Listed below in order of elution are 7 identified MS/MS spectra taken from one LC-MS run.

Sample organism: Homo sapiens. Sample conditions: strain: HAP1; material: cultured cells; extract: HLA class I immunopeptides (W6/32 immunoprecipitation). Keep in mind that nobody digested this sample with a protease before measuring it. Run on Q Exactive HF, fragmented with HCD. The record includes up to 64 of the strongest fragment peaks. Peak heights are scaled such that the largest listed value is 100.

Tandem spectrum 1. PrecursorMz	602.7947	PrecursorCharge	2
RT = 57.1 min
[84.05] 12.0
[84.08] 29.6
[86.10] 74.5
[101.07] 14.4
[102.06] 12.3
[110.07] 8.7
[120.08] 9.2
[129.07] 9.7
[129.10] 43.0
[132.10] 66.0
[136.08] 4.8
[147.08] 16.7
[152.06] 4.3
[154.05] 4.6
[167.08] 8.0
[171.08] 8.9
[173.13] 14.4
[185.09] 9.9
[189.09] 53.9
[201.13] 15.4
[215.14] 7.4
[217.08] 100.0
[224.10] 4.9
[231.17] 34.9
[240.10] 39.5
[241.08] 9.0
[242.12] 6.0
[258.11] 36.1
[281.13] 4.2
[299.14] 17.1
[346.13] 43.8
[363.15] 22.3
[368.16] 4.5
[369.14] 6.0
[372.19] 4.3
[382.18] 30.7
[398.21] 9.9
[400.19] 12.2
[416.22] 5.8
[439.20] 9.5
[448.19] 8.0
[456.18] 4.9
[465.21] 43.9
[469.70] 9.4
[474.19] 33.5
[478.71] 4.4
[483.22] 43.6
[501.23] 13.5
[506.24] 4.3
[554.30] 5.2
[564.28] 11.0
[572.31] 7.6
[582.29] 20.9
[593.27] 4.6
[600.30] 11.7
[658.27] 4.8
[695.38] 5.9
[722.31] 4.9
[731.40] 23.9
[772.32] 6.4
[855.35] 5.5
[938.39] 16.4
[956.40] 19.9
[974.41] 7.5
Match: SEEQPSGGTTVL [very high]
PTMs: none; Calculated mass: 1203.5619 Da; Error: +10.7 ppm
Peak labels:
* 217.08 = b2+
* 86.10 = Imm-L/I
* 132.10 = y1+
* 189.09 = a2+
* 346.13 = b3+
* 240.10 = EQ-H2O internal
* 258.11 = EQ internal
* 231.17 = y2+
* 474.19 = b4+
* 731.40 = y8+
* 956.40 = b10-H2O+
* 299.14 = PSGG internal
* 201.13 = TV internal
* 101.07 = Imm-Q
* 173.13 = TV-CO internal
* 501.23 = PSGGTT internal
* 102.06 = Imm-E
* 400.19 = PSGGT internal
* 84.05 = Imm-E-H2O
* 185.09 = PS internal
* 167.08 = PS-H2O internal
* 974.41 = b10+
* 772.32 = b8+
* 242.12 = PSG internal
* 855.35 = b9-H2O+
* 224.10 = PSG-H2O internal
* 456.18 = b4-H2O+
* 658.27 = b6+

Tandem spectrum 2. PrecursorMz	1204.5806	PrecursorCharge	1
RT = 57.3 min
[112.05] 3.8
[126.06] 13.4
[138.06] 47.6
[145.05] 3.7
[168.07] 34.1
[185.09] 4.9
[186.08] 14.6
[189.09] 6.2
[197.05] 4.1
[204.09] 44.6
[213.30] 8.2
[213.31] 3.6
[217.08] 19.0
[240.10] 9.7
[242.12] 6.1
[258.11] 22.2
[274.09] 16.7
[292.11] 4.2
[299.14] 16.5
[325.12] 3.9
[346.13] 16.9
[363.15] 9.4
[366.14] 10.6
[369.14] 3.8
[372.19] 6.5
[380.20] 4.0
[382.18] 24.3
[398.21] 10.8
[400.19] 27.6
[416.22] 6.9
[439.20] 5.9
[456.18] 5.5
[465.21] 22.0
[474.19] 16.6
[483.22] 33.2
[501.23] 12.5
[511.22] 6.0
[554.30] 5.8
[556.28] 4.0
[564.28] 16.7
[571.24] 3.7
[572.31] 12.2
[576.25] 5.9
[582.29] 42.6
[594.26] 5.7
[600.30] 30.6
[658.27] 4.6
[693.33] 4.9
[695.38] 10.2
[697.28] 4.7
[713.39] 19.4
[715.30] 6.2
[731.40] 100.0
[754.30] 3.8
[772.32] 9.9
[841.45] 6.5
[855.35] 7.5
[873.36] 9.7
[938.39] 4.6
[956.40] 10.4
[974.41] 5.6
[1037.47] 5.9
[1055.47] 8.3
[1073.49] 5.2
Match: SEEQPSGGTTVL [very high]
PTMs: none; Calculated mass: 1203.5619 Da; Error: +9.5 ppm
Peak labels:
* 731.40 = y8+
* 400.19 = PSGGT internal
* 713.39 = y8-H2O+
* 217.08 = b2+
* 346.13 = b3+
* 474.19 = b4+
* 299.14 = PSGG internal
* 501.23 = PSGGTT internal
* 956.40 = b10-H2O+
* 772.32 = b8+
* 873.36 = b9+
* 1055.47 = b11-H2O+
* 855.35 = b9-H2O+
* 841.45 = y9-H2O+
* 189.09 = a2+
* 715.30 = b7+
* 242.12 = PSG internal
* 974.41 = b10+
* 1073.49 = b11+
* 697.28 = b7-H2O+
* 658.27 = b6+
* 754.30 = b8-H2O+
* 571.24 = b5+

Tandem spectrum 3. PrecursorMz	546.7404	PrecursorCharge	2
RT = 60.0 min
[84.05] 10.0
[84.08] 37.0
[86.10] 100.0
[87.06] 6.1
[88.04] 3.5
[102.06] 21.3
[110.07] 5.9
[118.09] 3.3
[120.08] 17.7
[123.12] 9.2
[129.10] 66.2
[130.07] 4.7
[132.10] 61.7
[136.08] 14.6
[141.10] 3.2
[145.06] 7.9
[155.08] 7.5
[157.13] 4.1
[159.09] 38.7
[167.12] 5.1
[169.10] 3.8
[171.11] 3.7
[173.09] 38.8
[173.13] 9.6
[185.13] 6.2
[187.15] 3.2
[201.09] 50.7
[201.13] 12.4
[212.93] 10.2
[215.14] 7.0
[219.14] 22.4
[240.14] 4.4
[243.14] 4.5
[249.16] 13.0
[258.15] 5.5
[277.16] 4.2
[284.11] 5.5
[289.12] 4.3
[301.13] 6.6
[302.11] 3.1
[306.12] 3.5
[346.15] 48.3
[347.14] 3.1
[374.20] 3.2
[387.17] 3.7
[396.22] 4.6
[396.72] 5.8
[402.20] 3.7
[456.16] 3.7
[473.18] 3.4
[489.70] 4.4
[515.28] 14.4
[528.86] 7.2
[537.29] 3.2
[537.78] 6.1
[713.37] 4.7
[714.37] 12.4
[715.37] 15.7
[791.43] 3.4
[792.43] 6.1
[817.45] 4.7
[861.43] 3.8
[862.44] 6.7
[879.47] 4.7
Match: AEWNGDGSGSL [high]
PTMs: none; Calculated mass: 1091.4520 Da; Error: +13.1 ppm
Peak labels:
* 86.10 = Imm-L/I
* 132.10 = y1+
* 201.09 = b2+
* 173.09 = a2+
* 159.09 = Imm-W
* 219.14 = y2+
* 102.06 = Imm-E
* 201.13 = y2-H2O+
* 84.05 = Imm-E-H2O
* 145.06 = GS internal
* 301.13 = WN internal
* 87.06 = Imm-N
* 258.15 = y3-H2O+
* 289.12 = GSGS internal
* 402.20 = y5-H2O+
* 387.17 = b3+
* 88.04 = Imm-D
* 473.18 = WNGD internal

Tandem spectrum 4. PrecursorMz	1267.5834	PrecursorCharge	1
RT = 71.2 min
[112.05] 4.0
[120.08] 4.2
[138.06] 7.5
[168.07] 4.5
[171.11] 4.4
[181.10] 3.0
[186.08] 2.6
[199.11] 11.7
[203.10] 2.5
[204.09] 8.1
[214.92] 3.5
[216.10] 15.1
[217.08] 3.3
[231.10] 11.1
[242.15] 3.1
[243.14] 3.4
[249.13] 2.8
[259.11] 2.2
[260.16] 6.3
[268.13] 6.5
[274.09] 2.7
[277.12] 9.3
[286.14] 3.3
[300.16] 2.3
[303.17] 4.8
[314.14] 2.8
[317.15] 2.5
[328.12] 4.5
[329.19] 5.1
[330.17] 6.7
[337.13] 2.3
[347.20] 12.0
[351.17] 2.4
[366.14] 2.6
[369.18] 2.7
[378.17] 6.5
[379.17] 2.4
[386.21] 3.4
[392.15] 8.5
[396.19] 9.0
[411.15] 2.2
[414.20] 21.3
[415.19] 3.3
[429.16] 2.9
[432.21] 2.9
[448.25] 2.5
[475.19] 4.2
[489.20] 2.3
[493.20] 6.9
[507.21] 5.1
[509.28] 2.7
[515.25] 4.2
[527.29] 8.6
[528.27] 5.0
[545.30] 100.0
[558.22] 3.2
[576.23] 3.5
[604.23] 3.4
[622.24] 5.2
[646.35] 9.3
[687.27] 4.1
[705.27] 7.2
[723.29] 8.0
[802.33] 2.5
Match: TEFEDTPTSQL [very high]
PTMs: none; Calculated mass: 1266.5616 Da; Error: +11.5 ppm
Peak labels:
* 545.30 = y5+
* 414.20 = PTSQ internal
* 216.10 = SQ internal
* 347.20 = y3+
* 199.11 = TP internal
* 231.10 = b2+
* 646.35 = y6+
* 277.12 = EF internal
* 527.29 = y5-H2O+
* 392.15 = FED internal
* 723.29 = b6+
* 705.27 = b6-H2O+
* 493.20 = FEDT internal
* 378.17 = b3+
* 268.13 = PTS-H2O internal
* 260.16 = y2+
* 622.24 = b5+
* 329.19 = y3-H2O+
* 507.21 = b4+
* 528.27 = y5-NH3+
* 171.11 = TP-CO internal
* 120.08 = Imm-F
* 604.23 = b5-H2O+
* 286.14 = PTS internal
* 415.19 = DTPT internal
* 217.08 = DT internal
* 242.15 = y2-H2O+
* 181.10 = TP-H2O internal
* 249.13 = EF-CO internal
* 314.14 = DTP internal
* 203.10 = a2+
* 317.15 = TSQ internal
* 802.33 = b7-H2O+
* 448.25 = y4+
* 300.16 = TPT internal
* 259.11 = EF-H2O internal

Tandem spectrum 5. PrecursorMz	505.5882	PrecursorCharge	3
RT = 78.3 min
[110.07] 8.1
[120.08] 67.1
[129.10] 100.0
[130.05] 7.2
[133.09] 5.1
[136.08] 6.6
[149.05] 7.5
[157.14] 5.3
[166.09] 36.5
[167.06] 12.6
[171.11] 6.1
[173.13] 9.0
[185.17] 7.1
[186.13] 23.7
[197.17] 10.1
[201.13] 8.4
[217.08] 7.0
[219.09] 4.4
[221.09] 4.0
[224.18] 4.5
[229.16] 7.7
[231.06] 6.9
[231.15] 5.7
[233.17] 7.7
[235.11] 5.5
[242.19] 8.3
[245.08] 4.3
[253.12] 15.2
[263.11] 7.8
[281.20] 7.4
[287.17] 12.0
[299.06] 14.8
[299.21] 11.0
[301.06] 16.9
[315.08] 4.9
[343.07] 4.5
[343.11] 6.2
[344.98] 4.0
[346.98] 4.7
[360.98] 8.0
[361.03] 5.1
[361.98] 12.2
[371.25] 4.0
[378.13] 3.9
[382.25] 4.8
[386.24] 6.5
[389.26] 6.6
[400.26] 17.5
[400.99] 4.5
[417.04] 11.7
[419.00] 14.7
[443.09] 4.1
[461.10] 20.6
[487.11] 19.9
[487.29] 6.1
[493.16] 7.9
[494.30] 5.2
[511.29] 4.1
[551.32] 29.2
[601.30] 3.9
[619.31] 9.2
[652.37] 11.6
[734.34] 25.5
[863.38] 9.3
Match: KLFDDDETGKISF [very high]
PTMs: none; Calculated mass: 1513.7300 Da; Error: +8.4 ppm
Peak labels:
* 120.08 = Imm-F
* 166.09 = y1+
* 551.32 = y5+
* 734.34 = b6+
* 186.13 = b3-H2O++
* 400.26 = TGKI internal
* 253.12 = y2+
* 287.17 = TGK internal
* 652.37 = y6+
* 299.21 = GKI internal
* 863.38 = b7+
* 619.31 = b5+
* 242.19 = b2+
* 493.16 = FDDD internal
* 389.26 = b3+
* 386.24 = GKIS internal
* 235.11 = y2-H2O+
* 494.30 = y4+
* 224.18 = b2-H2O+
* 371.25 = b3-H2O+
* 601.30 = b5-H2O+
* 378.13 = FDD internal

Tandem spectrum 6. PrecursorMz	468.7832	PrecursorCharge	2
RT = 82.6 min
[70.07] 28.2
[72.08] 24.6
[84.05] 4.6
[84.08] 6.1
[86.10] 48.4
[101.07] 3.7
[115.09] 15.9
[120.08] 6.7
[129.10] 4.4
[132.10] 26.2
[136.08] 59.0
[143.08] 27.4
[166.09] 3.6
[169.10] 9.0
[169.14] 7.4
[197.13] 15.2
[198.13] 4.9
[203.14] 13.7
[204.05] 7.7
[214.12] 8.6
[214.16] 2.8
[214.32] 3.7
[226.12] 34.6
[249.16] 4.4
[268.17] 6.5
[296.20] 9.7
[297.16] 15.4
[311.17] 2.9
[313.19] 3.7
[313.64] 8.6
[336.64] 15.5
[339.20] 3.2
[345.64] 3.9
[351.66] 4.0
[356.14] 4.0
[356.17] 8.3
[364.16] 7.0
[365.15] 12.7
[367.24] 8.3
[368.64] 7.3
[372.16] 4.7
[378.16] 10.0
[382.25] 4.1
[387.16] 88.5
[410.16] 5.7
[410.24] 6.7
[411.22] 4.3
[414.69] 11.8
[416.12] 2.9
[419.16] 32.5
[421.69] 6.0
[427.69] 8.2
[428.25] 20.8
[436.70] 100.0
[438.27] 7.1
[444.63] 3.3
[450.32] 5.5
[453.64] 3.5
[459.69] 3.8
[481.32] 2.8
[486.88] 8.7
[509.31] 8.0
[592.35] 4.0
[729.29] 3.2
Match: AAAPVVPQAL [very high]
PTMs: none; Calculated mass: 935.5440 Da; Error: +8.4 ppm
Peak labels:
* 86.10 = Imm-L/I
* 70.07 = Imm-P
* 143.08 = b2+
* 132.10 = y1+
* 72.08 = Imm-V
* 428.25 = y4+
* 115.09 = a2+
* 297.16 = PQA internal
* 203.14 = y2+
* 296.20 = PVV internal
* 214.12 = b3+
* 367.24 = APVV internal
* 509.31 = b6+
* 410.24 = b5+
* 268.17 = APV internal
* 84.05 = Imm-Q-NH3
* 411.22 = y4-NH3+
* 382.25 = a5+
* 592.35 = PVVPQA internal
* 313.19 = y3-H2O+
* 101.07 = Imm-Q
* 339.20 = AAPV internal
* 311.17 = b4+
* 481.32 = a6+

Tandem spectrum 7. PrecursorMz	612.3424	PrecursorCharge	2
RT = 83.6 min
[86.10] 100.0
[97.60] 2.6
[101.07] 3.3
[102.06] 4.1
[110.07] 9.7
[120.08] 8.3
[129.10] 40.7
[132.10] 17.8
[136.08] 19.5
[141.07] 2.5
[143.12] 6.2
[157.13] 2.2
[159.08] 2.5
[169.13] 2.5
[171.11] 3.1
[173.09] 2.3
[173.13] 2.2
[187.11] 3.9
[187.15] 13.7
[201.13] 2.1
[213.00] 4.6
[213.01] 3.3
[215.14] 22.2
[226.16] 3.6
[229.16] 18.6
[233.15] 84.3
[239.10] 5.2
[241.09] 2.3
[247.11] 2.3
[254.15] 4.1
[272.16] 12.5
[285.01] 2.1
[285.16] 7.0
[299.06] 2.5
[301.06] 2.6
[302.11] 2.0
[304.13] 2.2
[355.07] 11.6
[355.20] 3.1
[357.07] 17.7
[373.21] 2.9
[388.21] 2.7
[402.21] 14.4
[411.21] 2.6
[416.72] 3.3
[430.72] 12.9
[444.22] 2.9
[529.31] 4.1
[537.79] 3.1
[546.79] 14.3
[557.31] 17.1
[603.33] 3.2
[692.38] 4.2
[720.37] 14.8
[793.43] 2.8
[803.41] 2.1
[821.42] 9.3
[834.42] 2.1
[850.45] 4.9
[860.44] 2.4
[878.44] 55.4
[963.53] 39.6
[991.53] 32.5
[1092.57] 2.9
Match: REASIYTGITL [very high]
PTMs: none; Calculated mass: 1222.6558 Da; Error: +11.8 ppm
Peak labels:
* 86.10 = Imm-L/I
* 233.15 = y2+
* 878.44 = b8+
* 963.53 = a9+
* 991.53 = b9+
* 215.14 = y2-H2O+
* 136.08 = Imm-Y
* 132.10 = y1+
* 557.31 = b5+
* 720.37 = b6+
* 402.21 = b7-H2O++
* 546.79 = b10++
* 430.72 = b8-H2O++
* 272.16 = ASI internal
* 821.42 = b7+
* 143.12 = GI-CO internal
* 850.45 = a8+
* 692.38 = a6+
* 254.15 = ASI-H2O internal
* 102.06 = Imm-E
* 529.31 = a5+
* 603.33 = parent-H2O++
* 171.11 = GI internal
* 537.79 = b10-H2O++
* 444.22 = b4+
* 373.21 = TGIT internal
* 1092.57 = b10+
* 793.43 = a7+
* 411.21 = b7++
* 141.07 = AS-H2O internal
* 159.08 = AS internal
* 860.44 = b8-H2O+
* 173.13 = SI-CO internal
* 201.13 = SI internal
* 803.41 = b7-H2O+